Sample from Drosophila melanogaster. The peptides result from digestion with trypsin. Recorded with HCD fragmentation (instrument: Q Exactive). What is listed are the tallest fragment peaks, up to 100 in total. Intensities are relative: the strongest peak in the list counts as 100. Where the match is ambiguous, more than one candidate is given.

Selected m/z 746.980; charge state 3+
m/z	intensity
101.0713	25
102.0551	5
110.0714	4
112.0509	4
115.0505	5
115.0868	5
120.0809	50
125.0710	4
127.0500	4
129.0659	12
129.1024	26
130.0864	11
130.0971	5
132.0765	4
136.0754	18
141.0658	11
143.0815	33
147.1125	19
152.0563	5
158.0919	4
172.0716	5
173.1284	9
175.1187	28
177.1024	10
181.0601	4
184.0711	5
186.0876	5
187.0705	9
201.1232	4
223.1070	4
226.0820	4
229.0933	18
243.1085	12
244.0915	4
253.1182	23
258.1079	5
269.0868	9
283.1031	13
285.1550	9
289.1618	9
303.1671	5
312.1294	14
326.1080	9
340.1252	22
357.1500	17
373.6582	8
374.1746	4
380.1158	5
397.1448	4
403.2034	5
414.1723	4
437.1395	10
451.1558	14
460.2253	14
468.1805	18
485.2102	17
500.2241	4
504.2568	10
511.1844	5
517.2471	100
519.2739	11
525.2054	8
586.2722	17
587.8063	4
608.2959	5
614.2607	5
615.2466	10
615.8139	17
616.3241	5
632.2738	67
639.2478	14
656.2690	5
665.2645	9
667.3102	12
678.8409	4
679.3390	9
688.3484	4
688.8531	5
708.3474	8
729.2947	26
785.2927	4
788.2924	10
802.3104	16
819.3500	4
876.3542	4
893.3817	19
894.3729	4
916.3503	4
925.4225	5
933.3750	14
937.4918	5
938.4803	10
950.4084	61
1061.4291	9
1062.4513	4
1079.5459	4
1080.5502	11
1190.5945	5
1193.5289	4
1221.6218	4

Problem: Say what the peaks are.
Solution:
* 101.0713 = a2+
* 115.0505 = int(GG)
* 120.0809 = Imm-F
* 129.0659 = b2+
* 136.0754 = Imm-Y
* 158.0919 = a3+
* 172.0716 = int(GN)
* 175.1187 = y1+
* 186.0876 = b3+
* 229.0933 = int(NN)
* 243.1085 = b4+
* 289.1618 = y2+
* 340.1252 = b5-NH3+
* 357.1500 = b5+
* 373.6582 = y7++
* 403.2034 = y3+
* 414.1723 = int(NQGN)
* 460.2253 = y4+
* 468.1805 = b6-NH3+
* 485.2102 = b6+
* 500.2241 = y5-NH3+
* 517.2471 = y5+
* 525.2054 = b7-NH3+
* 615.2466 = y6-NH3+
* 632.2738 = y6+
* 639.2478 = b8-NH3+
* 656.2690 = b8+
* 729.2947 = y7-NH3+
* 802.3104 = b9-NH3+
* 876.3542 = b10+
* 893.3817 = y8+
* 916.3503 = b11-NH3+
* 933.3750 = b11+
* 950.4084 = y9+
* 1061.4291 = y10-NH3+

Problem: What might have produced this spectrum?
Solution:
1) AGGGNQGNYGGNNQGFNN[Deamidated]GGNNR, probability 99%

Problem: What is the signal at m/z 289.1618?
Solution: Peak m/z 289.1618 -> y2+: the last 2 residues (NR), charge 1+.

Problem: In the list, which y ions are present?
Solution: y1, y2, y3, y4, y5, y6, y7, y8 and y9.